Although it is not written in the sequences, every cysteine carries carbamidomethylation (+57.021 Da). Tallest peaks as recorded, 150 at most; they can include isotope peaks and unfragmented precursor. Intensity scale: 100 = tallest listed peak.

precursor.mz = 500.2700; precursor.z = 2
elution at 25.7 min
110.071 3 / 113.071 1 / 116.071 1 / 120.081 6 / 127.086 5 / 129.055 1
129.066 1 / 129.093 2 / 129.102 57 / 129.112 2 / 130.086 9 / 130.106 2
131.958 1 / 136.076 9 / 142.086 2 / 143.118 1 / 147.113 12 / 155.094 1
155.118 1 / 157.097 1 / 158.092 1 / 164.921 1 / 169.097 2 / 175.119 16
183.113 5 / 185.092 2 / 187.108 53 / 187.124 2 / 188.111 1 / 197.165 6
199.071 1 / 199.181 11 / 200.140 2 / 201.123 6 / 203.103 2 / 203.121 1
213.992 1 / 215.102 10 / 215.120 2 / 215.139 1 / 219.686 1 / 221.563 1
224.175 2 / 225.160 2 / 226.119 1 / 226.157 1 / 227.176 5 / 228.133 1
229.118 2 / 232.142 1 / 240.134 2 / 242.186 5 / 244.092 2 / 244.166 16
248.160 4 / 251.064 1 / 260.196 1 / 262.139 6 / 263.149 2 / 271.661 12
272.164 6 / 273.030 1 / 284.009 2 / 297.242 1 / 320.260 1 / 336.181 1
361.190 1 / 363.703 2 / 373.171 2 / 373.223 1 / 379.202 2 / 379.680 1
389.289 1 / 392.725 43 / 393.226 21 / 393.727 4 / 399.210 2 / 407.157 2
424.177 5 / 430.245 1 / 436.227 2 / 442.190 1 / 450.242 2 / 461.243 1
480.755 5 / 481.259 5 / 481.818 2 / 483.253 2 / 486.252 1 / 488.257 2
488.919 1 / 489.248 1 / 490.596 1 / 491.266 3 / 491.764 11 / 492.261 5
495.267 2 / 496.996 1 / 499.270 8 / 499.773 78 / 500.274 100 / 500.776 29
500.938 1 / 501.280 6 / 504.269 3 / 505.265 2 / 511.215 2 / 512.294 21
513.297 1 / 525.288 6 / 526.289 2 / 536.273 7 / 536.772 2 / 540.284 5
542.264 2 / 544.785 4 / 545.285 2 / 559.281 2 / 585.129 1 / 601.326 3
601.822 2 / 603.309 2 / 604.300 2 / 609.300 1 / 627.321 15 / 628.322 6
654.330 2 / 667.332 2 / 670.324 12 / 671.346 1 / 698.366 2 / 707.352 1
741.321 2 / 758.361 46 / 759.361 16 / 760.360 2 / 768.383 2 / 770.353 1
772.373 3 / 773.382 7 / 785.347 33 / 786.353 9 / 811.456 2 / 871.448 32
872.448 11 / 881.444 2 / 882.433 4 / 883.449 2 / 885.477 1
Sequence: KLMDLSHR
Confidence: 90%
Runners-up: none found
Modified residues: none
Molecular formula: C42H74N14O12S
From protein: Nucleoporin p54 (NUP54, Q7Z3B4)
Protein positions: 378-385
Matched peaks:
y1+: 175.119
y3+: 399.210
y4+: 512.294
y5+: 627.321
y6+: 758.361
y7+: 871.448
y7++: 436.227
b2+: 242.186
b3+: 373.223
b4+: 488.257
y1-NH3+: 158.092
y4-NH3+: 495.267
b2-H2O+: 224.175
b2-NH3+: 225.160
b6-NH3+: 671.346
prec-H2O++: 491.266
prec-NH3++: 491.764
prec++: 500.274
Imm-H: 110.071
Imm-R: 129.112
prec-NH3++ iso1: 492.261
prec++ iso1: 500.776
prec++ iso2: 501.280
y4+ iso1: 513.297
y5+ iso1: 628.322
y6+ iso1: 759.361
y6+ iso2: 760.360
y7+ iso1: 872.448

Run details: The sample was prepared from Homo sapiens. Protease for the digest: trypsin. Fragmentation = HCD.